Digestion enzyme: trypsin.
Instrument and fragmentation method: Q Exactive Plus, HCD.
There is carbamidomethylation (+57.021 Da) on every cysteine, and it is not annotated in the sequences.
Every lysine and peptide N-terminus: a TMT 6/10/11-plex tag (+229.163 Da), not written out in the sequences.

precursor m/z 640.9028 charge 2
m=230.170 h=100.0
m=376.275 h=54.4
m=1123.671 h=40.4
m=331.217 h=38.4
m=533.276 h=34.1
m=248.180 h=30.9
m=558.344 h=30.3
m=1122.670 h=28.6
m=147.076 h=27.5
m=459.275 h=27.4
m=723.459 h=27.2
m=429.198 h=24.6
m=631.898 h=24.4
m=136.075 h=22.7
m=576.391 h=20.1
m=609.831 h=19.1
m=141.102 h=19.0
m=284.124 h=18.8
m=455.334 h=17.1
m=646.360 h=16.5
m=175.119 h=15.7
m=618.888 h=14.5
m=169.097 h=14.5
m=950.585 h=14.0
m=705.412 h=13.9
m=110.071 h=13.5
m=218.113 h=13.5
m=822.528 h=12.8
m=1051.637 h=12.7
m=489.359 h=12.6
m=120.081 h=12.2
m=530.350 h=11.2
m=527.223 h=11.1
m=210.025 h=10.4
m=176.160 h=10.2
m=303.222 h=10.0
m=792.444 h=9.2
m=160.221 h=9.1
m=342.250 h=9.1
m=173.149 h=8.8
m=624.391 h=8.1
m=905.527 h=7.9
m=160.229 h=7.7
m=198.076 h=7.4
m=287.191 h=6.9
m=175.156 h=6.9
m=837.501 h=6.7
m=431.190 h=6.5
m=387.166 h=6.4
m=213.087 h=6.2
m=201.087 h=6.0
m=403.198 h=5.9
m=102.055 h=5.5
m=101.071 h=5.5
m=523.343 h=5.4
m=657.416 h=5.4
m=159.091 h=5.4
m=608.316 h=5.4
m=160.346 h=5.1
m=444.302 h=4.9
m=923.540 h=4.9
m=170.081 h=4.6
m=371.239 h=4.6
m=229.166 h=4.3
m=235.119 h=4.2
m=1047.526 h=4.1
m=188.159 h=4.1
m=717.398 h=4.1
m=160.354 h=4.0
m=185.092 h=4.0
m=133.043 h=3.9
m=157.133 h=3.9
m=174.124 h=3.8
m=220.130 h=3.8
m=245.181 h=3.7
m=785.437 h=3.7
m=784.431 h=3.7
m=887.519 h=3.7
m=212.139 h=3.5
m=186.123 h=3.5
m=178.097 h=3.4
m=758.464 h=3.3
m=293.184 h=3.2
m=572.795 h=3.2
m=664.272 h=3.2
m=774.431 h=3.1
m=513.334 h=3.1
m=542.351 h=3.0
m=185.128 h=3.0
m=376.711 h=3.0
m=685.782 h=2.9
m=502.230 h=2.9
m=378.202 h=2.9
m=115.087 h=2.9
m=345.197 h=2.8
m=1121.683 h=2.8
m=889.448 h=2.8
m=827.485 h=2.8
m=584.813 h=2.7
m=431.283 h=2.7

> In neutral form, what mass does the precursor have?
Result 1279.791 Da; calc: (m/z − 1.00728) × 2.

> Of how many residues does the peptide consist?
Peptide length = 7 residues.

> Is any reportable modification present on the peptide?
Nope.

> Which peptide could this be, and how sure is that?
- TQVFSLK 95%

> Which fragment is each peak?
immonium Q 101.071
immonium F 120.081
tag ion 230.170
a1 303.222
b1 331.217
y1 376.275
a2 431.283
b2 459.275
y2 489.359
a3 530.350
b3 558.344
y3 576.391
precursor-H2O^2 631.898
b4 705.412
y4 723.459
b5-H2O 774.431
b5 792.444
y5 822.528
b6-H2O 887.519
b6 905.527
y6 950.585

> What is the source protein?
Large ribosomal subunit protein bL25 (rplY, A0A6P1ZMI1), residues 61 to 67.

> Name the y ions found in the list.
y1, y2, y3, y4, y5 and y6.

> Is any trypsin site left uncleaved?
Zero.